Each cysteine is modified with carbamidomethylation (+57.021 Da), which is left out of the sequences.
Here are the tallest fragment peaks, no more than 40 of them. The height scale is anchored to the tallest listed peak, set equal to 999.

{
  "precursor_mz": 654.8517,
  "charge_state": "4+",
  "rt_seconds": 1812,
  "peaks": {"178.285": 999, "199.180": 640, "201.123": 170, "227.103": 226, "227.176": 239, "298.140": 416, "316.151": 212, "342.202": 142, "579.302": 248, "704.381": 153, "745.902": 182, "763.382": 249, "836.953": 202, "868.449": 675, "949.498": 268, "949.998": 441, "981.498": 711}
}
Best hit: LIDSIIPEPLGGAHRNPEAM(ox)AASLK
Est. probability: 60%
Peak assignments: y15++ = 763.38, y17++ = 868.45, y17+++ = 579.30, y19++ = 981.50, b2 = 227.18, b3 = 342.20, y4-NH3++ = 201.12, y19-CH4SO++ = 949.50, a2 = 199.18, int PE = 227.10, int PEA = 298.14, int IDS = 316.15, y19-CH4SO++ isotope = 950.00

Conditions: Source species: Escherichia coli. The sample: run type: fraction series; strain: K12; material: affinity pull-down eluate from cell lysate; genotype: SPA-tagged yacL; treatment: anti-FLAG pull-down, bait YacL; extract: sulfo-SDA crosslinked tryptic peptides, peptide size exclusion fraction; fraction: SEC fraction 06. Protein cleavage by trypsin. The measurements were made on Orbitrap Fusion Lumos.